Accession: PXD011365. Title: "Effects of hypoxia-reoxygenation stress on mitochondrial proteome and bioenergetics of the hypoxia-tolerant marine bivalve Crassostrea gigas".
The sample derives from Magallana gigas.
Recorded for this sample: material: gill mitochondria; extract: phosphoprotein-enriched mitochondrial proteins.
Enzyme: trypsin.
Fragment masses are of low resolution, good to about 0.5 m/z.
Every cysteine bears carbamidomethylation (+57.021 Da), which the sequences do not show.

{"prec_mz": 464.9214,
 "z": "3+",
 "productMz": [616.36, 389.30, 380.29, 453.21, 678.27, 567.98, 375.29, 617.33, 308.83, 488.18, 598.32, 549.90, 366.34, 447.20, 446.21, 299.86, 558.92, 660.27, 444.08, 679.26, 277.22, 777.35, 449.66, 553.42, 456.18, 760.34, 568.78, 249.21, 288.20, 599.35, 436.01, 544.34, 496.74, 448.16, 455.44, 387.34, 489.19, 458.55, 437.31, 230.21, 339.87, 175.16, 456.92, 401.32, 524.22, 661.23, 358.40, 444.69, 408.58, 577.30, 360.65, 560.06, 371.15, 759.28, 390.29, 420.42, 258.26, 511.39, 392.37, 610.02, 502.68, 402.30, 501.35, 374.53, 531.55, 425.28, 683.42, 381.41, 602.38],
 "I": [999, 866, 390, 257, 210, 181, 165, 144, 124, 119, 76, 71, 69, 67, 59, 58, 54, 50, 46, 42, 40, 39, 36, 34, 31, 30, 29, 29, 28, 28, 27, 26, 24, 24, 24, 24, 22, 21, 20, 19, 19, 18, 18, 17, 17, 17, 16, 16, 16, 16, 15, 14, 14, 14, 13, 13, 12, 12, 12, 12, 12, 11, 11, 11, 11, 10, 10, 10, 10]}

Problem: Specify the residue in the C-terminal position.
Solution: Arginine, R.

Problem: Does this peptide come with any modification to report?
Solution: No, none to report.

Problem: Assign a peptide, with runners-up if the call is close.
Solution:
* YIDANTVQSILR, 99%

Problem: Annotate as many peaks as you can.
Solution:
| m/z | ion |
|---|---|
| 616.36 | y5 |
| 389.30 | b7^2+ |
| 380.29 | b7-18^2+ |
| 453.21 | b8^2+ |
| 678.27 | b6 |
| 617.33 | y5 iso1 |
| 308.83 | y5^2+ |
| 488.18 | y4 or b9-18^2+ |
| 598.32 | y5-18 |
| 558.92 | y10^2+ |
| 660.27 | b6-18 |
| 679.26 | b6 iso1 |
| 277.22 | b2 |
| 777.35 | b7 |
| 553.42 | b10^2+ |
| 760.34 | b7-17 |
| 249.21 | a2 |
| 288.20 | y2 |
| 496.74 | b9^2+ |
| 661.23 | b6-18 iso1 |

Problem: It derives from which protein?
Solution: Neural cell adhesion molecule 1 (A0A8W8L2H7), residues 472 to 483; it is shared, with other genes numbering 3.